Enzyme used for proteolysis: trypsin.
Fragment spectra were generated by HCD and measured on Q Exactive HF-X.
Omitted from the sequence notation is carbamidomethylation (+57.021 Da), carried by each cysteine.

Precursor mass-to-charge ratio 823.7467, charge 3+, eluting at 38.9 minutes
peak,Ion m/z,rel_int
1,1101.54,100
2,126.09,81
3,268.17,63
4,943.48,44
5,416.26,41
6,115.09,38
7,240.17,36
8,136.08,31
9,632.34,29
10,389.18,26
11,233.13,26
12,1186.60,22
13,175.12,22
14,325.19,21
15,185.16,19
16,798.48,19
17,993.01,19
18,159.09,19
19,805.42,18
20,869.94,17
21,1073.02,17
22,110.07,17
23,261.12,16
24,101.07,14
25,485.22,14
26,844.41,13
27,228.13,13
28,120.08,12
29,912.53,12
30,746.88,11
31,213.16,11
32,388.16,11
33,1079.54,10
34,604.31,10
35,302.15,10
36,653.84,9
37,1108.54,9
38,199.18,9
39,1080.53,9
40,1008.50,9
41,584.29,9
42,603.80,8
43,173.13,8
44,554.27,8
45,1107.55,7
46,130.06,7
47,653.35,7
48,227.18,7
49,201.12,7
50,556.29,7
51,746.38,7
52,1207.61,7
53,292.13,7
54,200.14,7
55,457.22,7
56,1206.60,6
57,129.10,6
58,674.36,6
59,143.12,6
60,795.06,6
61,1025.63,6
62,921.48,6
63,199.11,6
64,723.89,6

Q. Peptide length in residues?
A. The peptide has 21 residues.

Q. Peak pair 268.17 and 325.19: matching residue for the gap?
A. gap=57.02; residue=glycine (G); residue mass=57.02

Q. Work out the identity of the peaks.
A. 120.08 is immonium F, 126.09 is immonium K(ac)-NH3, 136.08 is immonium Y, 143.12 is immonium K(ac), 175.12 is y1, 200.14 is int. K(ac)G-CO, 228.13 is int. K(ac)G, 240.17 is a2, 268.17 is b2, 325.19 is b3, 388.16 is int. K(ac)GC, 416.26 is y4, 457.22 is a4, 485.22 is b4, 556.29 is a5, 584.29 is b5, 632.34 is y6, 674.36 is y12++, 723.89 is y13++, 805.42 is y14++, 844.41 is y8, 869.94 is y15++, 943.48 is y16++, 993.01 is y17++, 1073.02 is y18++, 1101.54 is y19++, 1186.60 is y20++

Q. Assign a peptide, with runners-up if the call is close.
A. PK(ac)GCVFEYVYLARPDTDIAGR
Est. probability: 0.99
Alternatives: -